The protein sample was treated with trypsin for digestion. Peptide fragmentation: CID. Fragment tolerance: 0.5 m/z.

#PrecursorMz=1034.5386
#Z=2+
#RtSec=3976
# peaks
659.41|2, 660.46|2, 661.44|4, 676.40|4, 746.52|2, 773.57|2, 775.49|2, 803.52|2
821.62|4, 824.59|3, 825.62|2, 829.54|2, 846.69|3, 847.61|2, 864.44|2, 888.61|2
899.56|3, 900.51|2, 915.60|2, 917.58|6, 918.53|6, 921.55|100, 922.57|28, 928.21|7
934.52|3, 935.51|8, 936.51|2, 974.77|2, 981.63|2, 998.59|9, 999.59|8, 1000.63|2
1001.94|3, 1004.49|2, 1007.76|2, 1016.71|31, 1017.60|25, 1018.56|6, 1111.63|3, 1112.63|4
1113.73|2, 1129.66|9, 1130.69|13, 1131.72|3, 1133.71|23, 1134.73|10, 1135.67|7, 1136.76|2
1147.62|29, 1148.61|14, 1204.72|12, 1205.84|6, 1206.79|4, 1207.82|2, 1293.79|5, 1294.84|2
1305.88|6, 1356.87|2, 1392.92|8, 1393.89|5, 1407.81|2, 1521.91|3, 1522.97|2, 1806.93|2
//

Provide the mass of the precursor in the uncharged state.
The value is 2067.063 Da, the product of (m/z − 1.00728) and 2.

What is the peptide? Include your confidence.
1. NVLGYESTAVLPYSQALSR, 99%

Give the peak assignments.
661.44	y6
824.59	y7
921.55	y8
1133.71	y10
1204.72	y11
1305.88	y12
1392.92	y13
1521.91	y14
928.21	y17++
676.40	b6
864.44	b8
935.51	b9
1147.62	b11
1407.81	b13
1806.93	b17
659.41	b6-NH3
917.58	b9-H2O
1129.66	b11-H2O
1130.69	b11-NH3
1016.71	b10-H2O or y9-H2O
825.62	y7 isotope
922.57	y8 isotope
936.51	b9 isotope
1131.72	b11-NH3 isotope
1134.73	y10 isotope
1148.61	b11 isotope
1205.84	y11 isotope
1393.89	y13 isotope
1522.97	y14 isotope

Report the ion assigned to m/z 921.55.
m/z 921.55, ion y8, the last 8 residues (PYSQALSR), charge 1+.